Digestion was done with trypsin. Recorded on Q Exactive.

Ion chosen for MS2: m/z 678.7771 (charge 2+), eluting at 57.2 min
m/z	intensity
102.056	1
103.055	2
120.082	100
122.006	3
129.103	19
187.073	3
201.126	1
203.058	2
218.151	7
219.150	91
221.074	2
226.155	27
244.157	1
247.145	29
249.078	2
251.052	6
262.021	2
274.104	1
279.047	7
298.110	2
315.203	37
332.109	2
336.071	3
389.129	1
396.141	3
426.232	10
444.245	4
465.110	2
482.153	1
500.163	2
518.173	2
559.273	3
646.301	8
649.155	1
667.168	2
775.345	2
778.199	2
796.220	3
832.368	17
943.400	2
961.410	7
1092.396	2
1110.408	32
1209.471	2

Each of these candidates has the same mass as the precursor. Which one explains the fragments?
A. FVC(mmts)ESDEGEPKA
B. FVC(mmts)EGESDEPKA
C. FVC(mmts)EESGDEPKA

B, namely FVC(mmts)EGESDEPKA.

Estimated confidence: very high
Fragment ions: 120.08 imm(F) | 219.15 a2+ | 315.20 y3+ | 1110.41 y10+ | 247.15 b2+ | 226.16 internal PK | 832.37 y8+ | 426.23 y4-H2O+ | 646.30 y6+ | 279.05 internal C(mmts)E | 218.15 y2+ | 961.41 y9+ | 251.05 internal C(mmts)E-CO | 444.25 y4+ | 336.07 internal C(mmts)EG | 396.14 b3+ | 559.27 y5+ | 187.07 internal EG | 943.40 y9-H2O+ | 775.35 y7+ | 465.11 internal C(mmts)EGE | 1209.47 y11+ | 1092.40 y10-H2O+ | 332.11 internal ESD | 102.06 imm(E) | 389.13 internal GESD | 274.10 internal GES | 201.13 y2-NH3+